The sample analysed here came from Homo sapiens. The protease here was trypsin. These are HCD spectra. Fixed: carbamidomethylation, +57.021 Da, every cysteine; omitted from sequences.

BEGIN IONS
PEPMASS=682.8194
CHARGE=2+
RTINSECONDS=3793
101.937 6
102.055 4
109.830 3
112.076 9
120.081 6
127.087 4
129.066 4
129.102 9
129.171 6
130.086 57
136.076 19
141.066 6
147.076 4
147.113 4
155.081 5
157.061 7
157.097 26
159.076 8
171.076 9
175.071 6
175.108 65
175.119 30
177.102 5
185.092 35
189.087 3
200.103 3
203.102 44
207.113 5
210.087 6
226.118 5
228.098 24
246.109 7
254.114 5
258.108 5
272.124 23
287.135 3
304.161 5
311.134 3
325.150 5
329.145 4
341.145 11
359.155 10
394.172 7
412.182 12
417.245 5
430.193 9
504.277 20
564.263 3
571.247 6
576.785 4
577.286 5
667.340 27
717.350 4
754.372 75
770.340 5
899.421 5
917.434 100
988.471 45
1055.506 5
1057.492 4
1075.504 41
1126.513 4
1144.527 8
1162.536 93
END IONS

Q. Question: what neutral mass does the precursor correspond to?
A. 1363.624 Da, the result of (m/z minus 1.00728) times 2.

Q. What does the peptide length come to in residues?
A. Its length is 12 residues.

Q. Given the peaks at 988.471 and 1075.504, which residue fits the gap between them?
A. The separation is 87.033, consistent with serine (S) at residue mass 87.032.

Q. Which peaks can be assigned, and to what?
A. y1 at 175.119, y2 at 304.161, y3 at 417.245, y4 at 504.277, y5 at 667.340, y6 at 754.372, y7 at 917.434, y8 at 988.471, y9 at 1075.504, y10 at 1162.536, b2 at 203.102, y2-NH3 at 287.135, y7-H2O at 899.421, y9-H2O at 1057.492, y10-H2O at 1144.527, b2-H2O at 185.092, b3-H2O at 272.124, b4-H2O at 359.155, b5-H2O at 430.193, a2 at 175.108, internal SA-H2O at 141.066, internal SS-CO at 147.076, internal SS-H2O at 157.061, internal SA at 159.076, internal TS-H2O at 171.076, internal SS at 175.071, internal TS at 189.087, internal SSA-H2O at 228.098, internal SSA at 246.109, Imm-E at 102.055, Imm-Y at 136.076

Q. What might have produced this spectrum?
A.
1) TTSSAYSYSLER	99%

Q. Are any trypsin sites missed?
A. Missed sites: 0.

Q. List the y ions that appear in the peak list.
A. y1, y2, y3, y4, y5, y6, y7, y8, y9 and y10.